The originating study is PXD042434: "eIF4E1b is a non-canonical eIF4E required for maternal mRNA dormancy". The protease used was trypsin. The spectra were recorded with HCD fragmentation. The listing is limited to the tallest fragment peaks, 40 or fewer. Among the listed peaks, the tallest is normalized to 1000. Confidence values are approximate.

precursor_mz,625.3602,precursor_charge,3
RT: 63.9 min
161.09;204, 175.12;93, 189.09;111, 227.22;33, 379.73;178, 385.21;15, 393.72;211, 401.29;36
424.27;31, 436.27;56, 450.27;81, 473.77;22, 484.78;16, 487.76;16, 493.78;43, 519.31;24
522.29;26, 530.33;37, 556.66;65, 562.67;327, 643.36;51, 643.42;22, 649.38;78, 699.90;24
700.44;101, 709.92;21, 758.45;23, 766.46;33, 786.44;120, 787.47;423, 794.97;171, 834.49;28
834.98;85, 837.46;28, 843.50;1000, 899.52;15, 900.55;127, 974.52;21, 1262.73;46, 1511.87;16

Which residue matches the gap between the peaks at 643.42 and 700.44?
The gap comes to 57.02. The residue that fits is glycine (G), residue mass 57.02.

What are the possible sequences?
STPGLRPQHLSGLELLR (prob. 99%)

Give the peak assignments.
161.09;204 [a2], 175.12;93 [y1], 189.09;111 [b2], 227.22;33 [?], 379.73;178 [?], 385.21;15 [?], 393.72;211 [?], 401.29;36 [y3]
424.27;31 [internal PGLR], 436.27;56 [?], 450.27;81 [?], 473.77;22 [?], 484.78;16 [?], 487.76;16 [b9++], 493.78;43 [?], 519.31;24 [y9++]
522.29;26 [?], 530.33;37 [y4], 556.66;65 [?], 562.67;327 [y15+++], 643.36;51 [?], 643.42;22 [y5], 649.38;78 [internal PGLRPQ], 699.90;24 [?]
700.44;101 [y6], 709.92;21 [y12++], 758.45;23 [?], 766.46;33 [y13++], 786.44;120 [?], 787.47;423 [y7], 794.97;171 [y14++], 834.49;28 [y15-H2O++]
834.98;85 [y15-NH3++], 837.46;28 [b8], 843.50;1000 [y15++], 899.52;15 [?], 900.55;127 [y8], 974.52;21 [b9], 1262.73;46 [y11], 1511.87;16 [?]